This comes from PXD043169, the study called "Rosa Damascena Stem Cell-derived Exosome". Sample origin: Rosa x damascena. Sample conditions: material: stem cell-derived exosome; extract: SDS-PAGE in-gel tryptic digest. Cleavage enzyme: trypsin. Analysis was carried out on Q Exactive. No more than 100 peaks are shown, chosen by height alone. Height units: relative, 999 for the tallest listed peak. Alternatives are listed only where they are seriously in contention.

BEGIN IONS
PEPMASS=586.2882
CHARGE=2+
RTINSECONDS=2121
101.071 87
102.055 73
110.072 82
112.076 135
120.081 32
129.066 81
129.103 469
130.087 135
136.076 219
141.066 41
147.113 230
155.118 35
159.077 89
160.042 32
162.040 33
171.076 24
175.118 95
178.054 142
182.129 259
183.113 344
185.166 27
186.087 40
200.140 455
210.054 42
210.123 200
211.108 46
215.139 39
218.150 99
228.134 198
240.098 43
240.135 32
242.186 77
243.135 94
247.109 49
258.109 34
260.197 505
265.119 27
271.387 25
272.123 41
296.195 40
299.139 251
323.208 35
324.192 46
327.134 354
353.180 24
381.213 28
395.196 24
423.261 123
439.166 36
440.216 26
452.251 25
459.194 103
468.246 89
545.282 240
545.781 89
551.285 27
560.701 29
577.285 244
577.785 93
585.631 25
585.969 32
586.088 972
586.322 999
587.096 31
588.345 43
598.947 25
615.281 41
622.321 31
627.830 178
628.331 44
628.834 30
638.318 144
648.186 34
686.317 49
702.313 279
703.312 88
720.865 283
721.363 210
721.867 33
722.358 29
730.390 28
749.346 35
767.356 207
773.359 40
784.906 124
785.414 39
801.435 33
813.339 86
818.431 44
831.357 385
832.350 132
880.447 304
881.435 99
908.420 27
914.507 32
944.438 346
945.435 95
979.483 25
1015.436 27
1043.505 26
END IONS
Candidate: QVIESM(+15.99)SYAK (prob. 99%)
Modifications: oxidation on M6
Chemical formula: C50H82N12O18S
Precursor mass error: +2.4 ppm
Intensity explained: 41%
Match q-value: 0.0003
Source protein: Beta-hexosaminidase (RchiOBHm_Chr1g0365681, A0A2P6SK26)
Location: 201-210
Measured neutral mass: 1170.562 Da
Residues whose order the peaks leave open: none
What each peak is: y1-18 at 129.103, a2 at 200.140, y7 at 831.357, y8 at 944.438, y8-64 at 880.447, y6 at 702.313, y5-18^2 at 299.139, p-18^2 at 577.285, y1 at 147.113, immonium Y at 136.076, y7-64 at 767.356, b2-18 at 210.123, b2 at 228.134, y6-64 at 638.318, y1-17 at 130.087, y2 at 218.150, y8 iso1 at 945.435, p-18^2 iso1 at 577.785, y4 at 468.246, y6 iso1 at 703.312, a1 at 101.071, y7-18 at 813.339, immonium E at 102.055, b6-18 at 686.317, b3-17 at 324.192, b2-17 at 211.108, y5 at 615.281, b3-18 at 323.208, y3 at 381.213, y5-64 at 551.285, y9 at 1043.505, b4-18 at 452.251